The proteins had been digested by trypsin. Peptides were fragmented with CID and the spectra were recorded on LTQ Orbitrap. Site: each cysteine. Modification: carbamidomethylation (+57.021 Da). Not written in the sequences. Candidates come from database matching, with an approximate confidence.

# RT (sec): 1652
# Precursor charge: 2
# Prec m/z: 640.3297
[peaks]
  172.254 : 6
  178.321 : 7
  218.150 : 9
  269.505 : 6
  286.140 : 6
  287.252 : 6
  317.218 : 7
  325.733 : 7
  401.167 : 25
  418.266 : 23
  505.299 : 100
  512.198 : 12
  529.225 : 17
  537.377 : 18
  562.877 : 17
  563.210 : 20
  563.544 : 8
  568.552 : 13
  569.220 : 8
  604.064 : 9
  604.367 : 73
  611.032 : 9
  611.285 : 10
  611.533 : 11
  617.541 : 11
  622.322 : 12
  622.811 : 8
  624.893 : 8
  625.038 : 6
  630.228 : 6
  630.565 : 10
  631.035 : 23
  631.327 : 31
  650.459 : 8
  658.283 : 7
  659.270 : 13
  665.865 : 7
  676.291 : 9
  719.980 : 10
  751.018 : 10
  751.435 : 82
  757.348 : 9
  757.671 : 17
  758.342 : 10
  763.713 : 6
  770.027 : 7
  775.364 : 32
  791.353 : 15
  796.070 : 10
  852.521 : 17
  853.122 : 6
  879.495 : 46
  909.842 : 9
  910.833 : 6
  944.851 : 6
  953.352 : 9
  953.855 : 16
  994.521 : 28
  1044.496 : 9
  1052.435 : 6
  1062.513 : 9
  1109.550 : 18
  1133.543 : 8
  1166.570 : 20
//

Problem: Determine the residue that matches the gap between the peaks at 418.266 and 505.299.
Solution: Gap: 87.033 | Match: serine (S) | Residue mass: 87.032

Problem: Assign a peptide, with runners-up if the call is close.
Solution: LGDDQFVSTVAK (almost certain, 99%)

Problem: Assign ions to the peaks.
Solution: y2 = 218.15, b3 = 286.14, y3 = 317.22, b4 = 401.17, y4 = 418.27, y5 = 505.30, b5-NH3 = 512.20, b5 = 529.23, y6 = 604.37, p-H2O^2 = 631.33, b6-H2O = 658.28, b6-NH3 = 659.27, b6 = 676.29, y7 = 751.44, b7-H2O = 757.35, b7-NH3 = 758.34, b7 = 775.36, y8 = 879.50, y9 = 994.52, b10-H2O = 1044.50, b10 = 1062.51, y10 = 1109.55, b11 = 1133.54, y11 = 1166.57